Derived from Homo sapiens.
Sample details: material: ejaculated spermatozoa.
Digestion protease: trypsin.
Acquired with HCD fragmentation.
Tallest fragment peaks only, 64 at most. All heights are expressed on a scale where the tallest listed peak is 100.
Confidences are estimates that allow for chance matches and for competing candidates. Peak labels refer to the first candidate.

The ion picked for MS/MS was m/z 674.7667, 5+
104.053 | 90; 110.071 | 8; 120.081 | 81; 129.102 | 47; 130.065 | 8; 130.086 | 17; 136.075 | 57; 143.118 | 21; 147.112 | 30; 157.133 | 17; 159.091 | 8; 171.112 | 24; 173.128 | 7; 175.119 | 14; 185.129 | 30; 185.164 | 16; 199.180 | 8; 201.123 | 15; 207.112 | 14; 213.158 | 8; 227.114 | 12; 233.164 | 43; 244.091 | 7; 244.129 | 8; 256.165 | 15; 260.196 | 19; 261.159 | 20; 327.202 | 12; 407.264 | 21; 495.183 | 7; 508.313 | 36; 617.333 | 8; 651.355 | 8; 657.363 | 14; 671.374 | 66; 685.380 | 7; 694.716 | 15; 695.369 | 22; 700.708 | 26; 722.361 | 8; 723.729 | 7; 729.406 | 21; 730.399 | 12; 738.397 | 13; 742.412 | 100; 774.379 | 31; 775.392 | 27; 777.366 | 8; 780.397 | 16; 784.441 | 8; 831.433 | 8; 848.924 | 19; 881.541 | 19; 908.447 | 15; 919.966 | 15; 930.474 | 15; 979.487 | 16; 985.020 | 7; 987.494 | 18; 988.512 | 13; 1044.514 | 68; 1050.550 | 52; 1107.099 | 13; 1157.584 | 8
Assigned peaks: y1 +K at 147.112, y2 +L at 260.196, y3 +F at 407.264, y4 +T at 508.313, y5 +Y at 671.374, y6 +A at 742.412, y8 +GM at 930.474, y9 +G at 987.494, y10 +G at 1044.514, b2 +VA at 171.112, b8 at 881.541, b18^2 at 1050.550, b18^3 at 700.708, b19^2 +I at 1107.099, b19^3 at 738.397, b27^3 at 988.512, y1-H2O at 129.102, y1-NH3 at 130.086, a2 at 143.118, int. FL-CO at 233.164, int. NE at 244.091, int. DK at 244.129, int. FL at 261.159, imm M at 104.053, imm F at 120.081, imm Y at 136.075
Proposed peptide: VADKIQLIKNMLDKVNEM(+15.99)IIGGGMAYTFLK
How sure: 55%
Also possible: VADKIQLIKNM(+15.99)LDKVNEMIIGGGMAYTFLK (35%)
Protein's organism: Homo sapiens | Observed mass: 3368.797 Da